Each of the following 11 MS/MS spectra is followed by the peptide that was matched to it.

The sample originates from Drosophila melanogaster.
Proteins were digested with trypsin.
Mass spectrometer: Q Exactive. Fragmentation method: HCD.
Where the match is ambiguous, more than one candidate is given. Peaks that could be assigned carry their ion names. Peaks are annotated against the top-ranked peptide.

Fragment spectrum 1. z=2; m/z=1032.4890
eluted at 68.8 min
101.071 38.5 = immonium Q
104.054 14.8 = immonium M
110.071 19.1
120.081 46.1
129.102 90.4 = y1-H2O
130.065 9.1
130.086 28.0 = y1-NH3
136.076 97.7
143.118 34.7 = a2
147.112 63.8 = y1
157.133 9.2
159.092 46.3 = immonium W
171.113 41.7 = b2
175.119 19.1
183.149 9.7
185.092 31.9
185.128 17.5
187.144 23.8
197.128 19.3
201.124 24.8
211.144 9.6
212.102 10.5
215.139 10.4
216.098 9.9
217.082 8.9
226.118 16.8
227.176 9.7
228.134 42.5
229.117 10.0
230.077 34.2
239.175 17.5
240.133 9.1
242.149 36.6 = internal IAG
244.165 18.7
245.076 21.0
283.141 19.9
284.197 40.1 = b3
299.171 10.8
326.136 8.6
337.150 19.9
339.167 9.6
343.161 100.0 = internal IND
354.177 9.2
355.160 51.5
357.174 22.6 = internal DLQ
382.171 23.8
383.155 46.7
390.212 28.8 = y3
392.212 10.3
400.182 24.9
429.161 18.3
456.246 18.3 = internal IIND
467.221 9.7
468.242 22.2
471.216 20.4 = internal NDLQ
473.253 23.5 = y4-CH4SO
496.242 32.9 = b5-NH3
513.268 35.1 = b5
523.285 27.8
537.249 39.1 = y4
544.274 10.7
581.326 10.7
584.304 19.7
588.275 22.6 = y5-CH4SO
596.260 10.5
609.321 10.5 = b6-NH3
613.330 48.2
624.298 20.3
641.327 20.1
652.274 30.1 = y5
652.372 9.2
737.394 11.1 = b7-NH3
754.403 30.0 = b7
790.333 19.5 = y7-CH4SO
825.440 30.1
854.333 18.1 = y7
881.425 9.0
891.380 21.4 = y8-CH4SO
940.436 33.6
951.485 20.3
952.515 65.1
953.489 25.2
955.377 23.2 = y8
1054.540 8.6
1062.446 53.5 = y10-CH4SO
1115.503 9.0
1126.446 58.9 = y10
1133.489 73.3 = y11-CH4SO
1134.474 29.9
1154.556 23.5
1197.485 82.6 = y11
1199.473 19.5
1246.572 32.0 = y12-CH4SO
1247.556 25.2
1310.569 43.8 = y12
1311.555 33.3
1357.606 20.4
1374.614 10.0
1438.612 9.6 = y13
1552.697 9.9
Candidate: GIINDLQIAGNTSDDM[Oxidation]GWK
Estimated probability: 99%
PTMs: oxidation on M16
Precursor error: +0.2 ppm

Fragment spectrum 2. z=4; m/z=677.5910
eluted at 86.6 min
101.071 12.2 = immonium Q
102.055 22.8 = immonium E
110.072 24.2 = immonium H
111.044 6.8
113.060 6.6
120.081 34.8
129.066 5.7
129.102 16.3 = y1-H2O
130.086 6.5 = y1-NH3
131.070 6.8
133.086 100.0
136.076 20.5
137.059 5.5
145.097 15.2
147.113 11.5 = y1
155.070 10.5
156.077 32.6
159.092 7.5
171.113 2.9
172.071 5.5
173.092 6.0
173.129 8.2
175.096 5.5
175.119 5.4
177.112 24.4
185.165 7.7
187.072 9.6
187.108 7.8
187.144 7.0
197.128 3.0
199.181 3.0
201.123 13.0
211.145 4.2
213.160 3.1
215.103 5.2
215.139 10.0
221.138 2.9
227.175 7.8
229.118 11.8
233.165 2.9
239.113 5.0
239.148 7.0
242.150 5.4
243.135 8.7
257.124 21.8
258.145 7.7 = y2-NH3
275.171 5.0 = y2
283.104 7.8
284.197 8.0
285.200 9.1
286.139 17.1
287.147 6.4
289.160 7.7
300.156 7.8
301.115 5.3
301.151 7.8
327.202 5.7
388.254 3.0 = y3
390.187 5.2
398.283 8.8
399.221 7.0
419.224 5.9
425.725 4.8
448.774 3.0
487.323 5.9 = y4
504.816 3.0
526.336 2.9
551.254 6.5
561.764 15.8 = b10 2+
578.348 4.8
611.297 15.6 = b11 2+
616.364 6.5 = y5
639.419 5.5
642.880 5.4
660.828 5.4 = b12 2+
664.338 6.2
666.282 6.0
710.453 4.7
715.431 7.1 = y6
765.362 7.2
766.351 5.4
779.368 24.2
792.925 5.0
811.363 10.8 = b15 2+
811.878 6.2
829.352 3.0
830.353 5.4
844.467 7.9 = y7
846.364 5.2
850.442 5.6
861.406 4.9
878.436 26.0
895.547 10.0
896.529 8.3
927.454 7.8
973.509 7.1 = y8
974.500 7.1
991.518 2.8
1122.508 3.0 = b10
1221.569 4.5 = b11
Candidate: DKENHAQIADVVGEDLEEVEVLQK
Estimated probability: 99%
PTMs: none
Precursor error: +0.0 ppm

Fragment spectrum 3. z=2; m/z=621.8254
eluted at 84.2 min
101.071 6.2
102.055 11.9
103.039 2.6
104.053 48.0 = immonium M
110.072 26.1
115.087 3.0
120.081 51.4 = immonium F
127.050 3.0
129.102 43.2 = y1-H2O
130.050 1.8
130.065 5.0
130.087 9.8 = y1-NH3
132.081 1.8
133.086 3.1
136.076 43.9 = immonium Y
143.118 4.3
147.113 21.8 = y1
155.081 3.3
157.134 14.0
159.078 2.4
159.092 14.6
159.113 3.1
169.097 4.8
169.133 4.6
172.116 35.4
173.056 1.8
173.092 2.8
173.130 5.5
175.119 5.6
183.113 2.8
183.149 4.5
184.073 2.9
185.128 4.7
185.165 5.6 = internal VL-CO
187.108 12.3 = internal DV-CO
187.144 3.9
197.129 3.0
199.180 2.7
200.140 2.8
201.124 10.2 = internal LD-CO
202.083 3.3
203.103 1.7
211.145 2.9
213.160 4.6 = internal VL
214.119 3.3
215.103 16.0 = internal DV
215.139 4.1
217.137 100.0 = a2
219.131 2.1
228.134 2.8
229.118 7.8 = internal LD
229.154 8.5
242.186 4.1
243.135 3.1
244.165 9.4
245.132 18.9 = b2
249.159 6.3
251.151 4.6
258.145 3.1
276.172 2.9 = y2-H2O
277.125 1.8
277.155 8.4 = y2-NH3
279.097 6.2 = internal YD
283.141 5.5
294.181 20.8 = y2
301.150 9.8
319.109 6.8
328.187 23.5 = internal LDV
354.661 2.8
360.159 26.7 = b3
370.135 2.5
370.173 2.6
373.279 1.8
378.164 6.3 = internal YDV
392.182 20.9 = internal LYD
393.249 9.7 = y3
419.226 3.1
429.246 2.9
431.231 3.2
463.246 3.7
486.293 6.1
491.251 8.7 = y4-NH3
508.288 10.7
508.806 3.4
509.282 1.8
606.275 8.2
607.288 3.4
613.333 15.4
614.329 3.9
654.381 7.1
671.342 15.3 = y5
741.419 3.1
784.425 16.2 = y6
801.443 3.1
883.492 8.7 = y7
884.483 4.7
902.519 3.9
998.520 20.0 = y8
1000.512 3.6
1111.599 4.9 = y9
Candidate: MLDVLYDVFK
Estimated probability: 99%
PTMs: none
Precursor error: -0.3 ppm

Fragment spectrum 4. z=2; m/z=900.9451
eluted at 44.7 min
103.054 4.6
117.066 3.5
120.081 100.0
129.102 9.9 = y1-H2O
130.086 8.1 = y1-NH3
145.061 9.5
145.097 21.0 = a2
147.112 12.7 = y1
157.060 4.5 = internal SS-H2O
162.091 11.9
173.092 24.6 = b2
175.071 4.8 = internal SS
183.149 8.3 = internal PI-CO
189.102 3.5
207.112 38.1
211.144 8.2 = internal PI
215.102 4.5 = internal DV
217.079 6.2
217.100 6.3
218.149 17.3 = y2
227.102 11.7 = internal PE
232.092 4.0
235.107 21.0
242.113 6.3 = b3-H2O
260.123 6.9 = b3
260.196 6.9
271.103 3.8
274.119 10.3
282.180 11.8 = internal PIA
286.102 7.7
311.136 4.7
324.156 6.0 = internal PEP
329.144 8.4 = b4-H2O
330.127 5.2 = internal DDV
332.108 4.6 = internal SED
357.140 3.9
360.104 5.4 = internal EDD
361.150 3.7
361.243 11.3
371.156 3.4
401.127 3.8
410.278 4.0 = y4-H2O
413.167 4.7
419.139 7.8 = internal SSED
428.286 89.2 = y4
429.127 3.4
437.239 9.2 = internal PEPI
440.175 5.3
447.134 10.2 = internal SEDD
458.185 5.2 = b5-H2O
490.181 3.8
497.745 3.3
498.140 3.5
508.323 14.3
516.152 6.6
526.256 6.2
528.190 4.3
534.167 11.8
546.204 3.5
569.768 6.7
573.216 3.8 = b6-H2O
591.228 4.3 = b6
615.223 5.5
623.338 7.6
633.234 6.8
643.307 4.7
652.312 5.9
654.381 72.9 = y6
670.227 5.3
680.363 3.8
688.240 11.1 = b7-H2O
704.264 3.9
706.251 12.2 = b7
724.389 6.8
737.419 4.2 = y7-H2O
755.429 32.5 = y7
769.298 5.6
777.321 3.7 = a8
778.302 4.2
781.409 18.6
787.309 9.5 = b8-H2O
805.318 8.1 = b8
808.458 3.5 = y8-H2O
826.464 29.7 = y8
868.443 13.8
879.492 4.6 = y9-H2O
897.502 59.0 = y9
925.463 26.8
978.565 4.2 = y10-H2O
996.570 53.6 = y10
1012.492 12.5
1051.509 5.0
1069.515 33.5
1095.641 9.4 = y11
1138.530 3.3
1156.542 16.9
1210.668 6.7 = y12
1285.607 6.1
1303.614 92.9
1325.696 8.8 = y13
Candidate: TASSEDDVVAATPEPIAK
Estimated probability: 99%
PTMs: none
Precursor error: -1.8 ppm

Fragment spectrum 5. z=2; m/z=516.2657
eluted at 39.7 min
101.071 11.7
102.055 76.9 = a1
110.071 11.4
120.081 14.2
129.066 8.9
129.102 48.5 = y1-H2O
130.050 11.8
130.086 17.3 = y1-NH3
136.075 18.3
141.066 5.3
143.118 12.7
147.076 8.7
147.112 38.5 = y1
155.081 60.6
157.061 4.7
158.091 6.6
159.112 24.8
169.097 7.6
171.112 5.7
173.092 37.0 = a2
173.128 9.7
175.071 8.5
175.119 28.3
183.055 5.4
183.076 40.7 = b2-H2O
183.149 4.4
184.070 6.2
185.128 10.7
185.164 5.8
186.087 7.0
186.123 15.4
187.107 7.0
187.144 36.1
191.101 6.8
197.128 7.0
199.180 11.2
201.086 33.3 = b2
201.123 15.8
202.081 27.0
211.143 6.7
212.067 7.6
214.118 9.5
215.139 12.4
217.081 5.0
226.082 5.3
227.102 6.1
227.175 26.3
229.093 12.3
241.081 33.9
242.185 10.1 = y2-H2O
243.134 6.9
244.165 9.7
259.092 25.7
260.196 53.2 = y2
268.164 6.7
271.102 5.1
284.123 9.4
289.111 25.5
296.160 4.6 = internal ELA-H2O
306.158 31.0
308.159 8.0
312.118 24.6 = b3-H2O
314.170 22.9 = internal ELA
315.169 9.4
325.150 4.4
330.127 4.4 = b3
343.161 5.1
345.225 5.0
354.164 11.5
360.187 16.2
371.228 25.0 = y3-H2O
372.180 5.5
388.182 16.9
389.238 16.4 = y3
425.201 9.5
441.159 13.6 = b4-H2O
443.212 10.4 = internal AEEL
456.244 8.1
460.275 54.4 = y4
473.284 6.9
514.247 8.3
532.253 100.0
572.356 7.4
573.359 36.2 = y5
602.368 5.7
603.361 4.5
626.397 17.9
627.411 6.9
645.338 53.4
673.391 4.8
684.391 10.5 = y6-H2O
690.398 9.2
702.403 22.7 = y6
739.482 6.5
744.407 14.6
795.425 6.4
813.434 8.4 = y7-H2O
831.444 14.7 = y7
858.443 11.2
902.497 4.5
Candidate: EAEELAELK
Estimated probability: 99%
PTMs: none
Precursor error: -1.4 ppm

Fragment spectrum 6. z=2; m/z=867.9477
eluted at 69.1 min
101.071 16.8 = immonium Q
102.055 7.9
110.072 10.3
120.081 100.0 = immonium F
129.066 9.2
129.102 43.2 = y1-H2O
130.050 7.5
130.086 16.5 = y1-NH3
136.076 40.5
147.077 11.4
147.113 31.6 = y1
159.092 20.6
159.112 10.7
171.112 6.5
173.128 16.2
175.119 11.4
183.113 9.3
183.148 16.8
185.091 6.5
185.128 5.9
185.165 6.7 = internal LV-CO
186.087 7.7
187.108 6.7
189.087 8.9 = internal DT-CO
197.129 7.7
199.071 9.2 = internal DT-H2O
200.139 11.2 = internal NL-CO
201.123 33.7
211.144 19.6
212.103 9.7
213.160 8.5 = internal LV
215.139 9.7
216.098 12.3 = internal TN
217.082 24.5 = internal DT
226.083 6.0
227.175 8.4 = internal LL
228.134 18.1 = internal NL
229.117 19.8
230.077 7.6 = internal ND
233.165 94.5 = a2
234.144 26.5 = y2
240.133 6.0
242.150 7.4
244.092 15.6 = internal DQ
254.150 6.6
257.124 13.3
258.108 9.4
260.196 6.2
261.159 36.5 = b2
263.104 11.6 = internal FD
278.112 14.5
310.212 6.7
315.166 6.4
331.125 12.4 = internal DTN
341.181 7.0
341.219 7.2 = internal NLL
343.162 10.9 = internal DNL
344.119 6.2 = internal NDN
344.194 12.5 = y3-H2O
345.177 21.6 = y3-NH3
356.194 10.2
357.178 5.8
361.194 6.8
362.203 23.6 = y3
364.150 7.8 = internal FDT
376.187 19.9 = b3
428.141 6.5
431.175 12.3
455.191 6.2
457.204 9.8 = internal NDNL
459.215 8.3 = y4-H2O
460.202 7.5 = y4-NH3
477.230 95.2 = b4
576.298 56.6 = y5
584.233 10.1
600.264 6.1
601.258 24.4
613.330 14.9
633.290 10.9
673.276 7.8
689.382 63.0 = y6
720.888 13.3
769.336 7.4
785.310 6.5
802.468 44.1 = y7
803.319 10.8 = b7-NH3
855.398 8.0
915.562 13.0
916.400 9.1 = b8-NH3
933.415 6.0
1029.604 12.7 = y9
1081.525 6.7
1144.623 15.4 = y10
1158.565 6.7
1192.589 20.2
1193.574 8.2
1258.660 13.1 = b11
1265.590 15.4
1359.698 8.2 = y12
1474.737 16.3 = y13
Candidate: LFDTNDNLLLVDQSK
Estimated probability: 99%
PTMs: none
Precursor error: -1.6 ppm

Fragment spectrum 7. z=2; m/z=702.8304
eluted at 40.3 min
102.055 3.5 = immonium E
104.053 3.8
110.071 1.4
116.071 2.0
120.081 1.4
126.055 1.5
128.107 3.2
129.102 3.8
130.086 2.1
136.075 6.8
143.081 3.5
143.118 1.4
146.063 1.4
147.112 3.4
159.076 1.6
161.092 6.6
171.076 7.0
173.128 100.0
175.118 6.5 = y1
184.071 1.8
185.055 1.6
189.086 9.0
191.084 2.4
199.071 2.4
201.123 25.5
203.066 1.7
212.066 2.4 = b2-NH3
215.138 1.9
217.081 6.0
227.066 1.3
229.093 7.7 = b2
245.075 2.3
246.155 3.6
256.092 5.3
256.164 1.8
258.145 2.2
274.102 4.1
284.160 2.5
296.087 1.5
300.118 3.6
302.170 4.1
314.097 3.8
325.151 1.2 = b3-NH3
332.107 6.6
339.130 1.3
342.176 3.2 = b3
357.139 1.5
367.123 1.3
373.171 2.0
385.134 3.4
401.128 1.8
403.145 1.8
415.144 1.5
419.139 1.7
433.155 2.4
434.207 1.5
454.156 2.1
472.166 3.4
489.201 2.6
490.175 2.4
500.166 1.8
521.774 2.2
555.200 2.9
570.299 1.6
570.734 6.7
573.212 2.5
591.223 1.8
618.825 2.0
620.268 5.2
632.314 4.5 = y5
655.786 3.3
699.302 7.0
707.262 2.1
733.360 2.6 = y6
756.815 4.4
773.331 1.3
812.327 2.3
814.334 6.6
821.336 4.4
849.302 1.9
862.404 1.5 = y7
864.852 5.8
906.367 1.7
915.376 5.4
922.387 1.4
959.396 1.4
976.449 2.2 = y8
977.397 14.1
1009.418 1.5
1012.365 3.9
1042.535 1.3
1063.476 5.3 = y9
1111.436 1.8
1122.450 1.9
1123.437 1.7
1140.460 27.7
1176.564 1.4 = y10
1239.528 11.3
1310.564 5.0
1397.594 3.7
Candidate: NNLSNETPSSWR
Estimated probability: 90%
PTMs: none
Precursor error: +2.3 ppm

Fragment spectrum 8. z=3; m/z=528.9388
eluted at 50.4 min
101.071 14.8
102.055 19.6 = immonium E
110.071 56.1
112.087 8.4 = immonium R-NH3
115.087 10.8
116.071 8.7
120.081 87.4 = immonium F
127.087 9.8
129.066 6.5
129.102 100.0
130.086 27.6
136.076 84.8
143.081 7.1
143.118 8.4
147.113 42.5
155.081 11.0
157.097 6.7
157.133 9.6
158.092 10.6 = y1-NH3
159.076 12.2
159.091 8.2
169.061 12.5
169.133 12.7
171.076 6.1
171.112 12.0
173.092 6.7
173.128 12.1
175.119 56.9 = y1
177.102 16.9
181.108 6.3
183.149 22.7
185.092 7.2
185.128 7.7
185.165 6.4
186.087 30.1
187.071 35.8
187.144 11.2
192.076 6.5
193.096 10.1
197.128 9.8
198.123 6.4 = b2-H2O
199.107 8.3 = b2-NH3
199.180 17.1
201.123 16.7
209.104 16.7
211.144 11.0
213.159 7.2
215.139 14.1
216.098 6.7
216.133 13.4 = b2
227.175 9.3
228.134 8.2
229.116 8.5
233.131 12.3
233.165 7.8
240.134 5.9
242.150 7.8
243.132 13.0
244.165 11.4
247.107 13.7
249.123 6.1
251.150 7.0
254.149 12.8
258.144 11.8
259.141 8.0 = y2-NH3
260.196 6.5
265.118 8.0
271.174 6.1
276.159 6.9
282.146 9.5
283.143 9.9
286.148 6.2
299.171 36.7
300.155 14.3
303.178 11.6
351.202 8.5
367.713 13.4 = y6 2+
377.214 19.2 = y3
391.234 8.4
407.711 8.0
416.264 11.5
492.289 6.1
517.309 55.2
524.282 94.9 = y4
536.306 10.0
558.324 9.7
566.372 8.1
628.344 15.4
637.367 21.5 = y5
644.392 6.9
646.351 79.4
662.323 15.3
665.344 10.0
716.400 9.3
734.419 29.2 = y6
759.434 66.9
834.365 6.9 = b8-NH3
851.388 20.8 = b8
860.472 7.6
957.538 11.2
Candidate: SKFTEGSNPLFTTR
Estimated probability: 90%
PTMs: none
Precursor error: +0.1 ppm

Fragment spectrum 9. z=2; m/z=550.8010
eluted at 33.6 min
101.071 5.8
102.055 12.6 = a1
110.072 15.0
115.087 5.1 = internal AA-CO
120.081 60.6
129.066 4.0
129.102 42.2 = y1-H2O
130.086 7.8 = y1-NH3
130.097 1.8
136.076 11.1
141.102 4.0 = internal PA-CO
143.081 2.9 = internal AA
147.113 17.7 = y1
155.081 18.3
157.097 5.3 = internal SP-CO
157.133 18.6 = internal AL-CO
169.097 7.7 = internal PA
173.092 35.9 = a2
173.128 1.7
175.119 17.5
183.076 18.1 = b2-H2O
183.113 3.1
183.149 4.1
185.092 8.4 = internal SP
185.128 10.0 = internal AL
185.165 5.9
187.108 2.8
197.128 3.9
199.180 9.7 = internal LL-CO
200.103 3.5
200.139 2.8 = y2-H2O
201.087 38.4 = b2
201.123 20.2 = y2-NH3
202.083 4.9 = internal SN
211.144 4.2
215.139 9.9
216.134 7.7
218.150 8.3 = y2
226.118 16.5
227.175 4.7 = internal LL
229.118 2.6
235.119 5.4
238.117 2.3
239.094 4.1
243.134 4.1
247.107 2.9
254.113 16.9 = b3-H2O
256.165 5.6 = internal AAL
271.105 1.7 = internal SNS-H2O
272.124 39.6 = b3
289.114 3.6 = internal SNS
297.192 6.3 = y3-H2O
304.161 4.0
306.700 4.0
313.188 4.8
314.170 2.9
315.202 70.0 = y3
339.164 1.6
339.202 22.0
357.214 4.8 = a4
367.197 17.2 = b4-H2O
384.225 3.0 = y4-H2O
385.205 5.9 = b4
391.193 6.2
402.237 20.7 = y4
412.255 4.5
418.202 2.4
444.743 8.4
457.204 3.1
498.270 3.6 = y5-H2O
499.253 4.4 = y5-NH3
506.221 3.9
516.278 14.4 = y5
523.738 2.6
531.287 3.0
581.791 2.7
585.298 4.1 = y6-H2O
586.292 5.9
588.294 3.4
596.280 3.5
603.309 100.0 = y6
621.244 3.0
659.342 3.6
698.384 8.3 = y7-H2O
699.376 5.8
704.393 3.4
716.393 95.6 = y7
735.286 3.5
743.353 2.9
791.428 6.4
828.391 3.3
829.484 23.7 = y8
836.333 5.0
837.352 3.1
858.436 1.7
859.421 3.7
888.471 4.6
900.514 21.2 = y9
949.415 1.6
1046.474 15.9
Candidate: EAALLSNSPAK
Estimated probability: 99%
PTMs: none
Precursor error: +0.1 ppm

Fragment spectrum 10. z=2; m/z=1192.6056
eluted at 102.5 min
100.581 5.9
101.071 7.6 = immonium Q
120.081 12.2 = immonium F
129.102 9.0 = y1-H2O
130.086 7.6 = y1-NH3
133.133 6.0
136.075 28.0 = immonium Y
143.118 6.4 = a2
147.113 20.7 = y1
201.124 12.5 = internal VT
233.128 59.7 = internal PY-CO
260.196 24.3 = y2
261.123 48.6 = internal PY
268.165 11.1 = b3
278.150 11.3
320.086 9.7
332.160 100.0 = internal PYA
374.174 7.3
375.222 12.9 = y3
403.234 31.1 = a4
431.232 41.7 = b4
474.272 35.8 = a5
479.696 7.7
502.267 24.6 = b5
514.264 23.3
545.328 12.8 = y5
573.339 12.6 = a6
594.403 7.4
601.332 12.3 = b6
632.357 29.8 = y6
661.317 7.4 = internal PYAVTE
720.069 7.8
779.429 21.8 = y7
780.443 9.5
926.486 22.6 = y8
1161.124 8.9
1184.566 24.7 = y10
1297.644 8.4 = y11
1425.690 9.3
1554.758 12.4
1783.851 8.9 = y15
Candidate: GLPYAVTEQQIEEFFSGLDIK
Estimated probability: 98%
PTMs: none
Precursor error: +0.8 ppm

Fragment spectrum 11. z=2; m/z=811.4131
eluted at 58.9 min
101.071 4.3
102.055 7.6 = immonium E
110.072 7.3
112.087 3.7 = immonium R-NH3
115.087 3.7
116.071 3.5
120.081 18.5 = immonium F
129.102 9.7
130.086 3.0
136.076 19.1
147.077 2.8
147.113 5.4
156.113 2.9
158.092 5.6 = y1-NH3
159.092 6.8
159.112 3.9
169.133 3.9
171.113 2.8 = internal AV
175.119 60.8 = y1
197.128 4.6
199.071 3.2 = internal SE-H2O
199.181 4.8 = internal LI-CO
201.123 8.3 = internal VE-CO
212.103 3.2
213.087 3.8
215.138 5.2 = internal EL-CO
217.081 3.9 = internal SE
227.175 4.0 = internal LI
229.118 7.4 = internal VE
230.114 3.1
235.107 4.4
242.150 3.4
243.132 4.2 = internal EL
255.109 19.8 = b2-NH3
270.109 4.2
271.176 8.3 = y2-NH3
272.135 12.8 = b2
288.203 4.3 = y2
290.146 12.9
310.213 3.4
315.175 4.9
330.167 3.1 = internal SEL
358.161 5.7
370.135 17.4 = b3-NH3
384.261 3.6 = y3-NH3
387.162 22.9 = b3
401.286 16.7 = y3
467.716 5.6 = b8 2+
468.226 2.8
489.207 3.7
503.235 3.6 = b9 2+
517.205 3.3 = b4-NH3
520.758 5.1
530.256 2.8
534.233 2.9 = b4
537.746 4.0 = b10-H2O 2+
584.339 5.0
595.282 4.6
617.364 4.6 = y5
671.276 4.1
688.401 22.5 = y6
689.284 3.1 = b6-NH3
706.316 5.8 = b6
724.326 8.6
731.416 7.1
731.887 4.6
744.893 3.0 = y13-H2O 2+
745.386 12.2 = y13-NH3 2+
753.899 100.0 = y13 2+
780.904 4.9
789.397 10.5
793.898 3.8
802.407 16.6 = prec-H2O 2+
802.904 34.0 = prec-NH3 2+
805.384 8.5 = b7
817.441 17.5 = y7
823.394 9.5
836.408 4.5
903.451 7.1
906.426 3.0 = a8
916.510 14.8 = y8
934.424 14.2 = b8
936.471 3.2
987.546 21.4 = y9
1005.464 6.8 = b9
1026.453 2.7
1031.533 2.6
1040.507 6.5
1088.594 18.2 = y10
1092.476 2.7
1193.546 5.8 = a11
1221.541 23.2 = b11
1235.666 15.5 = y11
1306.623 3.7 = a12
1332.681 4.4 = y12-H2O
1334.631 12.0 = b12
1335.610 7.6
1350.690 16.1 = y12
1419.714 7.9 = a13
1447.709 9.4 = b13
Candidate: DRDFTAVEASELIR
Estimated probability: 99%
PTMs: none
Precursor error: +0.6 ppm